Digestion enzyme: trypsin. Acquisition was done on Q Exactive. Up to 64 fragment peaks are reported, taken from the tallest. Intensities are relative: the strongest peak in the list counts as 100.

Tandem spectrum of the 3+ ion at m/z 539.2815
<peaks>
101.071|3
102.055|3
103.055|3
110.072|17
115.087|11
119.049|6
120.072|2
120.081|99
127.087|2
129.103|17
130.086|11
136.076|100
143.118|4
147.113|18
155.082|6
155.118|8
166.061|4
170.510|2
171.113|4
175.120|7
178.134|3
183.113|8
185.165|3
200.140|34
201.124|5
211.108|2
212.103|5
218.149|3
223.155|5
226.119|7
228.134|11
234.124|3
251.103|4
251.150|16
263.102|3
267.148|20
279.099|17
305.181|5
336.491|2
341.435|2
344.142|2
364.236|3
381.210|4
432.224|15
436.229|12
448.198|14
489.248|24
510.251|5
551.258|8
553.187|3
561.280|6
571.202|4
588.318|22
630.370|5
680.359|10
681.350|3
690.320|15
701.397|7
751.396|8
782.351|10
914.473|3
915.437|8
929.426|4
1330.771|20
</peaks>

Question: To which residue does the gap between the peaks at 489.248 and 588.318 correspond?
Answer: The residue mass of valine (V) is 99.068, which matches the gap of 99.070.

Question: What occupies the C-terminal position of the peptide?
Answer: Lysine (K).

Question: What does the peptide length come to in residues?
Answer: The peptide is 14 residues long.

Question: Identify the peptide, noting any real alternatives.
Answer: YFHIEPQIVGPGMK - confident

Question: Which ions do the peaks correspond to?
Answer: 136.076 Imm-Y, 120.081 Imm-F, 489.248 y5, 588.318 y6, 147.113 y1, 110.072 Imm-H, 129.103 y1-18, 251.150 int(HI), 690.320 b5, 432.224 y4, 448.198 b3, 130.086 y1-17, 915.437 b7, 226.119 int(PQ), 701.397 y7, 155.082 int(GP), 561.280 b4, 223.155 int(HI-28), 212.103 int(GPG), 102.055 Imm-E, 101.071 Imm-Q, 127.087 int(GP-28)

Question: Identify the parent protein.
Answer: Type III pantothenate kinase (coaX, P37564), residues 80 to 93.

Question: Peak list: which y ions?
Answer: y1, y4, y5, y6 and y7.

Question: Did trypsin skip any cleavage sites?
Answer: Zero missed sites.